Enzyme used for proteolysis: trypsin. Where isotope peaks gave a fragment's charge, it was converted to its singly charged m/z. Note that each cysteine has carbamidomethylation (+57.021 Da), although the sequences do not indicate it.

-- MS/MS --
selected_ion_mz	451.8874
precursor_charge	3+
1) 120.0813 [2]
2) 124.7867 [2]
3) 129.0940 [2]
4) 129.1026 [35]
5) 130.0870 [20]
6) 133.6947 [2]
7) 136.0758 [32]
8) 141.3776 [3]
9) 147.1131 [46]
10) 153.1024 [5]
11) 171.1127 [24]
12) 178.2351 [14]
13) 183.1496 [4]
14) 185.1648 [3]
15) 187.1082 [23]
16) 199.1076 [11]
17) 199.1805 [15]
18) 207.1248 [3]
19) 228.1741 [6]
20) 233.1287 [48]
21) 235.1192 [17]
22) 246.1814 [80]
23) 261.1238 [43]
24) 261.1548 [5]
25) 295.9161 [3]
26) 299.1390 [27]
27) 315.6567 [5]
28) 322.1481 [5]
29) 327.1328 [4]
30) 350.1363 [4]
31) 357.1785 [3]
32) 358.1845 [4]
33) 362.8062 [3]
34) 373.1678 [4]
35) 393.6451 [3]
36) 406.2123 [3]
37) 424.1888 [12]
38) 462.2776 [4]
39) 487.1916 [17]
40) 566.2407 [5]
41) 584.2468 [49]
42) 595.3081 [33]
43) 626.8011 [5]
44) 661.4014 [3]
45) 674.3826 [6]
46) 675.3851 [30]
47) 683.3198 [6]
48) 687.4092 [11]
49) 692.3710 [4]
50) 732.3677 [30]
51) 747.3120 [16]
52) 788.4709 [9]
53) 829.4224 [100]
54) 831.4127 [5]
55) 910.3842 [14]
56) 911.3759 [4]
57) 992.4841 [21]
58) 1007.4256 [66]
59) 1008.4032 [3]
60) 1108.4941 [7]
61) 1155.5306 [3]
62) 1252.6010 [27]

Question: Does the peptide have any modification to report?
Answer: The answer is no.

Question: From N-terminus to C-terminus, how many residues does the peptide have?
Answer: The peptide has 11 residues.

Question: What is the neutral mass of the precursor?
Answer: 1352.640 Da. Working: subtract the proton mass 1.00728 from the m/z, then multiply by 3.

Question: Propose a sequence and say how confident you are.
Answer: TPYYPHSFDVK (confidence 99%)

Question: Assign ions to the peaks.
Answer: 829.4224: y7 | 246.1814: y2 | 584.2468: PHSFD internal | 233.1287: PY-CO internal | 147.1131: y1 | 261.1238: PY internal | 129.1026: y1-H2O | 595.3081: y5 | 136.0758: immonium Y | 732.3677: y6 | 299.1390: YY-CO internal | 1252.6010: y10 | 171.1127: a2 | 992.4841: y8 | 130.0870: y1-NH3 | 487.1916: HSFD internal | 235.1192: PH internal | 424.1888: PYY internal | 199.1076: b2 | 683.3198: PHSFDV internal | 626.8011: y10++ | 350.1363: SFD internal | 327.1328: YY internal | 207.1248: PH-CO internal | 406.2123: y7-H2O++ | 120.0813: immonium F

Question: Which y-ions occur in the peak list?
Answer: y1, y2, y5, y6, y7, y8 and y10.